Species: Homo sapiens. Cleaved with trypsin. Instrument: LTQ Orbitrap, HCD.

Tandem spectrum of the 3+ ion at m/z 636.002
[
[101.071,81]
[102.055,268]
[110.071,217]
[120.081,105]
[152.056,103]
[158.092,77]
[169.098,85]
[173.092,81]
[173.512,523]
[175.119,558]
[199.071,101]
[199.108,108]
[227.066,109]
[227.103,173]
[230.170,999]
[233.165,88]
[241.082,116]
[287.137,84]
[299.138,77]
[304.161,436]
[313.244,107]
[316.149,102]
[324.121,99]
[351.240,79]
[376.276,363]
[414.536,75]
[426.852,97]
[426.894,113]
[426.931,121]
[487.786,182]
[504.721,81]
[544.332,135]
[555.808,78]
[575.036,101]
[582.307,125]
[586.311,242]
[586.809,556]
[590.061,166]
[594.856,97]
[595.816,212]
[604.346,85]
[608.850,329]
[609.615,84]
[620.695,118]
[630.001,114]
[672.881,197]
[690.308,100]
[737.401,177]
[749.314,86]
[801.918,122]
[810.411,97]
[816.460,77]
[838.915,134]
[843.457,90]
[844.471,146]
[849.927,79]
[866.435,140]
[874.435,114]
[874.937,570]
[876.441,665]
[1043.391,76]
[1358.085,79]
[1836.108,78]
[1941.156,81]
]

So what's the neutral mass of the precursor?
First m/z − 1.00728, then × 3: 1904.984 Da.

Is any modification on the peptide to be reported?
Yes. Mods: a TMT 6/10/11-plex tag on the N-terminus and a TMT 6/10/11-plex tag on K3.

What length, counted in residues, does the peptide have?
The peptide has 13 residues.

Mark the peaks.
y1 +R 175.12
y2 +E 304.16
y5 +QEE 690.31
y12^2+ 810.41
b3^2+ +(+229.16)-GGK(+229.16) 351.24
b6^2+ +SGE 487.79
b7^2+ +L 544.33
b8^2+ +E 608.85
b9^2+ +Q 672.88
b10^2+ +E 737.40
b11^2+ +E 801.92
b12^2+ +E 866.44
y1-NH3 158.09
y2-NH3 287.14
precursor-H2O^3+ 630.00
imm Q 101.07
imm E 102.06
whole tag 230.17

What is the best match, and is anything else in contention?
(+229.16)-GGK(+229.16)SGELEQEEER, probability 0.99

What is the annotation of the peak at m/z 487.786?
m/z 487.786 is assigned as b6^2+, that is, the first 6 residues (GGKSGE), charge 2+.

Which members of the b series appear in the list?
b3, b6, b7, b8, b9, b10, b11 and b12.